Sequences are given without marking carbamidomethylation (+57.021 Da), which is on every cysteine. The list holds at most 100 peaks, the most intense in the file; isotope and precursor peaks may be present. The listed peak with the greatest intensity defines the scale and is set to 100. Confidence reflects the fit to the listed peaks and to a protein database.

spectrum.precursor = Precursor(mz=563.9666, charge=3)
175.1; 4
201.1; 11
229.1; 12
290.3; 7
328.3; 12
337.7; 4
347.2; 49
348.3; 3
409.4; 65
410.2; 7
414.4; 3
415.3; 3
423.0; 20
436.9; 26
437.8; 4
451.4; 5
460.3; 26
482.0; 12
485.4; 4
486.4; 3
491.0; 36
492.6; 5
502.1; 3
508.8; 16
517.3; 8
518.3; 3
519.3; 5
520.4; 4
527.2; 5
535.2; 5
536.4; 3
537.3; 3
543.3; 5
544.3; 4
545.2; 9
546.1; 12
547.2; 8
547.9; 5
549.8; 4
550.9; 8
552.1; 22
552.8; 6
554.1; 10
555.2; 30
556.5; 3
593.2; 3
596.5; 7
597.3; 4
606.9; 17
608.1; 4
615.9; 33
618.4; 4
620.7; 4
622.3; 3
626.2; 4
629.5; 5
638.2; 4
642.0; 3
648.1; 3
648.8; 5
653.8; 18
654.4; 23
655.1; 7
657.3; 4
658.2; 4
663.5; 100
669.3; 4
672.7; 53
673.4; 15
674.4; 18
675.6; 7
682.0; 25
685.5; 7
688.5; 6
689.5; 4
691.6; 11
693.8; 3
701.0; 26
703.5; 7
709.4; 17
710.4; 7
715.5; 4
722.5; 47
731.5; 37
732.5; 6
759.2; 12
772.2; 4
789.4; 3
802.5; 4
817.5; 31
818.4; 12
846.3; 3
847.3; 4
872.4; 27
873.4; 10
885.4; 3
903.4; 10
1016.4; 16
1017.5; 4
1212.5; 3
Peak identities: 175.1 [y1+], 201.1 [a2+], 229.1 [b2+], 290.3 [y2+], 328.3 [b3+], 347.2 [y3+], 415.3 [b4+], 423.0 [y8++], 460.3 [y4+], 508.8 [b10++], 606.9 [b12-H2O++], 615.9 [b12++], 663.5 [b13-H2O++], 672.7 [b13++], 674.4 [y6+], 675.6 [y6+ 13C], 682.0 [y13++], 688.5 [b6+], 701.0 [b14++], 722.5 [y14-H2O++], 731.5 [y14++], 903.4 [b9+], 1016.4 [b10+], 1017.5 [b10+ 13C]
Hits:
1. DLVSCLASGLLTIGDR, 0.99
PTMs: only the fixed ones
Molecular formula: C71H124N20O25S
Calculated monoisotopic mass: 1688.8767 Da
Mass error: +0.7 ppm
Bond coverage: 11 of 15
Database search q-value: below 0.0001
Neutral mass: 1688.878 Da
Order taken from the database: D1-L2, C5-L6, A7-S8, L11-T12

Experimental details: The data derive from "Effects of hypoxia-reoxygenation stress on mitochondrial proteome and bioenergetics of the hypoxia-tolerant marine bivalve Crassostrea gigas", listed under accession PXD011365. Organism of origin: Magallana gigas. Recorded for this sample: material: gill mitochondria; extract: phosphoprotein-enriched mitochondrial proteins. The proteins underwent trypsin digestion. Fragments were measured at unit resolution, so match them within 0.5 m/z.